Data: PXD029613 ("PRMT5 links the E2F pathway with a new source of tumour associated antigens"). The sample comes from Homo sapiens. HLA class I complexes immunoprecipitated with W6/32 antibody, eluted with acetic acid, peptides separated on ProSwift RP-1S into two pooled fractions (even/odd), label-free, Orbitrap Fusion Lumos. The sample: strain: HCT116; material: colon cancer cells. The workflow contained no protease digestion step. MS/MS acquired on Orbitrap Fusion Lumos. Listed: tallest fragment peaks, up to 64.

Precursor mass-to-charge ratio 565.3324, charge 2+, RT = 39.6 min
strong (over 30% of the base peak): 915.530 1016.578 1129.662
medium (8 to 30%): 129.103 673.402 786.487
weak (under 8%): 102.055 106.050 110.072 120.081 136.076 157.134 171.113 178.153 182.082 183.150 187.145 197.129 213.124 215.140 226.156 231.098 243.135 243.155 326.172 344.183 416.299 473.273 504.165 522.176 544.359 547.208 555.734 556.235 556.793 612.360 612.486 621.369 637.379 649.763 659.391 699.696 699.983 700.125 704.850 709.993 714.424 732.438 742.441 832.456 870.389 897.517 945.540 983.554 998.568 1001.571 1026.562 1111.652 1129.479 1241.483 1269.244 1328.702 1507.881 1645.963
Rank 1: LTELEQLRK - 65% / LTELEQRIK - 35%
Another sequence also explains some of the peaks.
Measured neutral mass: 1128.650 Da
Assignments, assuming the first:
102.06  immonium E
129.10  y1-18
187.15  a2
197.13  b2-18
215.14  b2
326.17  b3-18
344.18  b3
416.30  y3
544.36  y4
673.40  y5
786.49  y6
897.52  y7-18
915.53  y7
983.55  b8
998.57  y8-18
1016.58  y8
1129.66  p